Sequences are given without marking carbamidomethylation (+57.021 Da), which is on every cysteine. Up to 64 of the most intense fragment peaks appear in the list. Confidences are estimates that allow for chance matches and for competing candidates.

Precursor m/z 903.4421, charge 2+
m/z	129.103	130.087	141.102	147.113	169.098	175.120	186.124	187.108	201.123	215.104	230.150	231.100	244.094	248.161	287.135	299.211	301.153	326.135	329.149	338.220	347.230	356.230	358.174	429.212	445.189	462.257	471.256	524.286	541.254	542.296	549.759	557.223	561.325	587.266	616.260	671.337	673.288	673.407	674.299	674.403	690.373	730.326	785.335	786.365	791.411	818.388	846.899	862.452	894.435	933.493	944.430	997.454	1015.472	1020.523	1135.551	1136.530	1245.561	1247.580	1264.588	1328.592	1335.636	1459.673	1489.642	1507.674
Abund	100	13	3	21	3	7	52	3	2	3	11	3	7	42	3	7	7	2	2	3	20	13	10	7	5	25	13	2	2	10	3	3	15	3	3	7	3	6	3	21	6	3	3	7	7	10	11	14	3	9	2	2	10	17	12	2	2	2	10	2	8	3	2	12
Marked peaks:
y1-H2O+ 129.103
y1-NH3+ 130.087
y1+ 147.113
internal-GK 186.124
internal-VD-CO 187.108
internal-VT 201.123
internal-VD 215.104
y2-H2O+ 230.150
internal-TE 231.100
internal-GDA 244.094
y2+ 248.161
b3+ 299.211
internal-KGD 301.153
b4-H2O+ 338.220
y3+ 347.230
b4+ 356.230
internal-GKGD 358.174
y4+ 462.257
b5+ 471.256
b6-H2O+ 524.286
b6+ 542.296
b12-H2O++ 549.759
y5+ 561.325
b7+ 671.337
y6+ 690.373
b15++ 730.326
b8+ 786.365
y7+ 791.411
y16++ 818.388
y17++ 846.899
y8+ 862.452
p-H2O++ 894.435
y9+ 933.493
b10+ 944.430
b11-H2O+ 997.454
b11+ 1015.472
y10+ 1020.523
y11+ 1135.551
b13+ 1245.561
y12-NH3+ 1247.580
y12+ 1264.588
y13+ 1335.636
b15+ 1459.673
y15+ 1507.674
Interpretation: IGKGDAEDSAATEVDVTK
Chance of being right: 0.99
Modified residues: none; Explained intensity: 86%; Protein: Large ribosomal subunit protein uL3 (rpl-3, P59671); Position in protein: 286-303; Taxon: Neurospora crassa; Neutral mass: 1804.870 Da

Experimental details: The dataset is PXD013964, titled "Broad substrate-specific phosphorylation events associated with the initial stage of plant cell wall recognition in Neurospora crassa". Sample organism: Neurospora crassa. Sample details: strain: FGSC 2489; genotype: wild type; medium: Vogel's salts, pre-grown on 2% sucrose; treatment: D-xylose; dose: 2 mM; time: 2 minute. Protein digestion was performed with trypsin. Instrument = Q Exactive.